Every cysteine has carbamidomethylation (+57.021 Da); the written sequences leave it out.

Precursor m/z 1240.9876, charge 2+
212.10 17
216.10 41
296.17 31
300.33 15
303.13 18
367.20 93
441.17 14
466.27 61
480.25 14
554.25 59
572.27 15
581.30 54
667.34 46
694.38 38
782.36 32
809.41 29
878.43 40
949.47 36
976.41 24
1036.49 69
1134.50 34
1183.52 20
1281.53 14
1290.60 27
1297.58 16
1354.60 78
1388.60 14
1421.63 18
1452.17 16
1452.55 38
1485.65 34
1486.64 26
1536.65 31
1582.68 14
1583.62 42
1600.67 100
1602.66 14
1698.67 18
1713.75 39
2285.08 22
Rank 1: SQSS[+79.9663]SLLDMGNM[+15.9949]SAS[+79.9663]DLDVADR[+6.0201] (confidence 0.60); or SQSSS[+79.9663]LLDMGNM[+15.9949]SAS[+79.9663]DLDVADR[+6.0201] (confidence 0.35)
Same sequence; the site is what is uncertain.
Protein match: Exocyst complex component 1 (EXOC1, Q9NV70); Precursor neutral mass: 2479.961 Da
Fragment ions, assuming the first: b2 216.10, y2 296.17, b3 303.13, y3 367.20, y4 466.27, b6-98 572.27, y5 581.30, y6 694.38, y7 809.41, y8-98 878.43, y9-98 949.47, y8 976.41, y10-98 1036.49, y10 1134.50, y11-98 1183.52, y11 1281.53, y12-98 1297.58, y13-98 1354.60, y14-98 1485.65, y14 1583.62, y15-98 1600.67, y15 1698.67, y16-98 1713.75

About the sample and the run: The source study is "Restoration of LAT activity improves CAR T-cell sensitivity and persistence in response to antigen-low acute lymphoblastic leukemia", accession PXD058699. Sample from Homo sapiens. The protein sample was treated with trypsin for digestion. The mass spectrometer used for acquisition was Q Exactive HF-X. Peaks come from MaxQuant's processed lists, in which most multiply charged fragments are given as 1+.